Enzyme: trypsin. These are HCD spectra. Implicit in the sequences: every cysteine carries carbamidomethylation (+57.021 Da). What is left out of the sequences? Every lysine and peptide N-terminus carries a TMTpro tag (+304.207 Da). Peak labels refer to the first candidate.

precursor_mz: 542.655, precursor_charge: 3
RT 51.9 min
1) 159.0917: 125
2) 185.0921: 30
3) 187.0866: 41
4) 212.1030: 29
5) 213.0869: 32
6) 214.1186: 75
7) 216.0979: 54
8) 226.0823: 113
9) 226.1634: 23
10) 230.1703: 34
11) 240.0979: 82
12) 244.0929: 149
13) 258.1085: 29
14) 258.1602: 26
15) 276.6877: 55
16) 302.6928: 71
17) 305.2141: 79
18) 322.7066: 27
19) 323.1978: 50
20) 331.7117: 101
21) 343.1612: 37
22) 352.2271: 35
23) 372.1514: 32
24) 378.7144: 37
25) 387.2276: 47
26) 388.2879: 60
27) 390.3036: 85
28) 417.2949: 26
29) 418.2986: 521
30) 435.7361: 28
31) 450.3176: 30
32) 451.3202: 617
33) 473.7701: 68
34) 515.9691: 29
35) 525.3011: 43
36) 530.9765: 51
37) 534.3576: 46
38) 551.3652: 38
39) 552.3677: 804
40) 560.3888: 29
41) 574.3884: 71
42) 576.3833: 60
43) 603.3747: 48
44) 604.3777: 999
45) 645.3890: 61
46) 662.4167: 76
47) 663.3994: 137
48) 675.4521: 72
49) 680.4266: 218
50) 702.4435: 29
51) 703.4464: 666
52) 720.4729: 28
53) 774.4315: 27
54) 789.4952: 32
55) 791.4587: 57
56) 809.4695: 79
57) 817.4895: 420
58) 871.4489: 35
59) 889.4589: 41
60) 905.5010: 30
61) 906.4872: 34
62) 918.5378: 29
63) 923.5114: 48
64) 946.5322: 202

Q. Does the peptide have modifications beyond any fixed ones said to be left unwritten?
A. Negative.

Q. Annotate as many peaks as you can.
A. 451.3202 = y1 +K, 226.1634 = y1^2, 552.3677 = y2 +T, 276.6877 = y2^2, 680.4266 = y3 +Q, 809.4695 = y4 +E, 923.5114 = y5 +N, 418.2986 = b1 +I, 604.3777 = b2 +W, 703.4464 = b3 +V, 817.4895 = b4 +N, 946.5322 = b5 +E, 534.3576 = y2-18, 662.4167 = y3-18, 663.3994 = y3-17, 331.7117 = y3-18^2, 791.4587 = y4-18, 905.5010 = y5-18, 906.4872 = y5-17, 390.3036 = a1, 576.3833 = a2, 675.4521 = a3, 789.4952 = a4, 918.5378 = a5, 214.1186 = internal-VN, 216.0979 = internal-NE-28, 226.0823 = internal-NE-18, 240.0979 = internal-EQ-18, 244.0929 = internal-NE, 258.1085 = internal-EQ, 343.1612 = internal-VNE, 372.1514 = internal-NEQ, 159.0917 = W immonium, 305.2141 = whole tag

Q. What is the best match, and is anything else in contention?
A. {"IWVNEQTK": "firm"}

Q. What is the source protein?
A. Dipeptidyl peptidase 9 (Dpp9, Q8BVG4), residues 503 to 510.

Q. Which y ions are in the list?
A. y1, y2, y3, y4 and y5.

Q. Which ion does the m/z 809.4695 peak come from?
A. mz=809.4695; ion=y4; description=the last 4 residues (EQTK), charge 1+

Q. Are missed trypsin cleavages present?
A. No missed sites.